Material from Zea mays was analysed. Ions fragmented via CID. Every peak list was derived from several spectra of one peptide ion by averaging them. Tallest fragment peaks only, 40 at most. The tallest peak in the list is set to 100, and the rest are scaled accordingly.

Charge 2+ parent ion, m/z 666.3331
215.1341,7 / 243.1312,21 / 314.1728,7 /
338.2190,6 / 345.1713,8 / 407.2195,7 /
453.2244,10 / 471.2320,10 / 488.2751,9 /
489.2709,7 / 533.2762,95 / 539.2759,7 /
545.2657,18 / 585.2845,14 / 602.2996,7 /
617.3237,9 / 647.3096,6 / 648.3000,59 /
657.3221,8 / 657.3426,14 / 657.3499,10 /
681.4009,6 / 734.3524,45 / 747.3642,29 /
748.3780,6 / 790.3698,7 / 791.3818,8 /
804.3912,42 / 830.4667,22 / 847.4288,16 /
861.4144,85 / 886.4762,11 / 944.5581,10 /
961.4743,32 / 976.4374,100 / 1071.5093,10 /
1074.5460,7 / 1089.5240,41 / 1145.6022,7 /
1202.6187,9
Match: ELLDGGVDPNFR
Conf.: very high, 99%
Elemental formula: C58H90N16O20
Share of listed intensity explained: 68%
Bond coverage: 8 of 11
Ions assigned:
215.1341,7 <a2+> / 243.1312,21 <b2+> / 314.1728,7 <none> /
338.2190,6 <none> / 345.1713,8 <none> / 407.2195,7 <none> /
453.2244,10 <b4-H2O+> / 471.2320,10 <b4+> / 488.2751,9 <none> /
489.2709,7 <none> / 533.2762,95 <y4+> / 539.2759,7 <none> /
545.2657,18 <y10++> / 585.2845,14 <b6+> / 602.2996,7 <none> /
617.3237,9 <none> / 647.3096,6 <none> / 648.3000,59 <y5+> /
657.3221,8 <p-H2O++> / 657.3426,14 <none> / 657.3499,10 <none> /
681.4009,6 <none> / 734.3524,45 <none> / 747.3642,29 <y6+> /
748.3780,6 <y6+ isotope> / 790.3698,7 <none> / 791.3818,8 <none> /
804.3912,42 <y7+> / 830.4667,22 <none> / 847.4288,16 <none> /
861.4144,85 <y8+> / 886.4762,11 <none> / 944.5581,10 <none> /
961.4743,32 <none> / 976.4374,100 <y9+> / 1071.5093,10 <y10-H2O+> /
1074.5460,7 <none> / 1089.5240,41 <y10+> / 1145.6022,7 <none> /
1202.6187,9 <y11+>